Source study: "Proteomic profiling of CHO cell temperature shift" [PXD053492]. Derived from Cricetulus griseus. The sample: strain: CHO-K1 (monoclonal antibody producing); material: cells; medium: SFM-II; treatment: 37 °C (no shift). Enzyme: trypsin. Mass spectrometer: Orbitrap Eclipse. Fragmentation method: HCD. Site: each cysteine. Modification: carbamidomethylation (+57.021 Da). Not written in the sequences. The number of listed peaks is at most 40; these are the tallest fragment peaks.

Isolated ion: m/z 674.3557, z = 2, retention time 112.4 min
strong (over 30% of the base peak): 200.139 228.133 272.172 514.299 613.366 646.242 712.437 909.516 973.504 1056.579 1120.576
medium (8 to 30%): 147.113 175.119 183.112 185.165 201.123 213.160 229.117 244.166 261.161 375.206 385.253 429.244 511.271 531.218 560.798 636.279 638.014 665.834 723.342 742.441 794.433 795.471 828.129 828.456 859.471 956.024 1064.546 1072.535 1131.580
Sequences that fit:
#1 NLFNM(ox)VVEIPR (99%)
Molecular formula: C60H98N16O17S | Calculated mass: 1346.7017 Da | Share of listed intensity explained: 73% | Bond coverage: 9 of 10 | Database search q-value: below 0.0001 | Species: Cricetulus griseus | Measured neutral mass: 1346.697 Da
Labelled peaks: 175.119 y1; 272.172 y2; 385.253 y3; 514.299 y4; 613.366 y5; 712.437 y6; 859.471 y7; 973.504 y8; 1120.576 y9; 560.798 y9(2+); 228.133 b2; 375.206 b3; 636.279 b5; 795.471 y7-CH4SO; 909.516 y8-CH4SO; 1056.579 y9-CH4SO; 200.139 a2; 665.834 prec-NH3(2+); 201.123 int. VE-CO; 229.117 int. VE; 261.161 int. LF